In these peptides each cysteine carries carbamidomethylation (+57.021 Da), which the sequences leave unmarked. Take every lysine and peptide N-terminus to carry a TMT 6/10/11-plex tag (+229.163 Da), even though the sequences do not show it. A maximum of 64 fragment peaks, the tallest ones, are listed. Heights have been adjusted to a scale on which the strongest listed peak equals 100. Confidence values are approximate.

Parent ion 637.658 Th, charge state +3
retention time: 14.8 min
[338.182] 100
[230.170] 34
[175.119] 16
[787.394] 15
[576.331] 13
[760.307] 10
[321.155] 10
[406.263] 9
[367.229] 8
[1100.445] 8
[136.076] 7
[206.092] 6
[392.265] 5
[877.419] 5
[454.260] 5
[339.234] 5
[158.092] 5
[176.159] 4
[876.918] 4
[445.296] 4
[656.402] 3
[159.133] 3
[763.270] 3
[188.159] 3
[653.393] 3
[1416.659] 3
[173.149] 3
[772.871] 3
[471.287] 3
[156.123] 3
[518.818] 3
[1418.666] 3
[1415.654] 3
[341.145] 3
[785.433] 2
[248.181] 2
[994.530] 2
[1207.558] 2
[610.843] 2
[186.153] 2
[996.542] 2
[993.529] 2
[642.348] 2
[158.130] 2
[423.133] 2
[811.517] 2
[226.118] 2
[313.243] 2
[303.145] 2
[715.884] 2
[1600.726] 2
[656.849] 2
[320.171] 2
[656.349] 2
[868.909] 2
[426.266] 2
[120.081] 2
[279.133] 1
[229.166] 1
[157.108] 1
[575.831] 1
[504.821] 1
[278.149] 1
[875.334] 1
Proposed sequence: HSKPQDCFDYR (confidence 99%)
Modifications: only the fixed ones; Molecular formula: C78[13C]8H129N21[15N]2O24S; Bonds covered: 8 of 10; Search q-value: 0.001; Source protein: Hemocyanin type 1 (A0A7R6RYX0); Observed mass: 1909.952 Da
Interpreted peaks: 120.081 F immonium | 136.076 Y immonium | 157.108 y1-H2O | 158.092 y1-NH3 | 175.119 y1 | 226.118 internal PQ | 230.170 tag ion | 320.171 y2-H2O | 321.155 y2-NH3 | 338.182 y2 | 339.234 a1 | 341.145 internal PQD | 367.229 b1 | 406.263 b3^2 | 423.133 internal DCF | 426.266 a2 | 445.296 internal SK | 454.260 b2 | 518.818 b5^2 | 576.331 b6^2 | 656.349 b7^2 | 656.849 b7^2 iso1 | 760.307 y5 | 763.270 internal PQDCFD | 772.871 y10^2 | 787.394 b9^2 | 811.517 b3 | 875.334 y6 | 1100.445 y8

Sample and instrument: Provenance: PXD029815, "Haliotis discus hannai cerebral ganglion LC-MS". The sample under study is from Haliotis discus hannai. Conditions of this sample: run type: fraction series; material: cerebral ganglion; time of day: 00:00 (group D) and 12:00 (group L) mixed in TMT set. The enzyme used for digestion was trypsin. Which instrument and fragmentation? LTQ FT and HCD.